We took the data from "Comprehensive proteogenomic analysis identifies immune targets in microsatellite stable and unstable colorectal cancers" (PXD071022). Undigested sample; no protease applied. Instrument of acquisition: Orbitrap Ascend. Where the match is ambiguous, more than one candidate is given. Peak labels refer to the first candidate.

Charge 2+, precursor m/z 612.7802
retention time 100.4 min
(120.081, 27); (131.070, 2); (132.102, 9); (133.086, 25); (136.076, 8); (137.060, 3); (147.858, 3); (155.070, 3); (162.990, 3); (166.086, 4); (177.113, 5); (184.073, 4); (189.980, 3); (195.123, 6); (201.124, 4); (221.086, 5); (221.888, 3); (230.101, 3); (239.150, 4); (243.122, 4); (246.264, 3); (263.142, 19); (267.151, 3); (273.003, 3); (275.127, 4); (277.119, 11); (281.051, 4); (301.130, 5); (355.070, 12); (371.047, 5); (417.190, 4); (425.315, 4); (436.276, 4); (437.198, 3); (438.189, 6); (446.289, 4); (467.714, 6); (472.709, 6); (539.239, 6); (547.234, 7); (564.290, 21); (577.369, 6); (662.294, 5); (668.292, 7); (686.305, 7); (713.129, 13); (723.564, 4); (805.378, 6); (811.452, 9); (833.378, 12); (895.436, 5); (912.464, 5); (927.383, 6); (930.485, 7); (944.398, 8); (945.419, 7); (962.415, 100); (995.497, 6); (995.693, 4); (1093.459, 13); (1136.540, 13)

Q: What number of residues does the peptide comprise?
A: Length: 9 residues.

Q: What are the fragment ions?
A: 132.102 -> y1 | 263.142 -> y2 | 301.130 -> b2 | 438.189 -> b3 | 539.239 -> b4 | 686.305 -> b5 | 833.378 -> b6 | 417.190 -> b6++ | 962.415 -> b7 | 1093.459 -> b8 | 547.234 -> b8++ | 668.292 -> b5-H2O | 944.398 -> b7-H2O | 472.709 -> b7-H2O++ | 805.378 -> a6 | 275.127 -> int. HH | 277.119 -> int. FE | 120.081 -> F immonium | 136.076 -> Y immonium

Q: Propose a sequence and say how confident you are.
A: YHHTFFEML [99%]

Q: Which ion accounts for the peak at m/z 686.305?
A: Ion b5 is the peak at m/z 686.305: the first 5 residues (YHHTF), charge 1+.

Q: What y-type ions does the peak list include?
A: y1 and y2.

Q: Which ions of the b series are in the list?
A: b2, b3, b4, b5, b6, b7 and b8.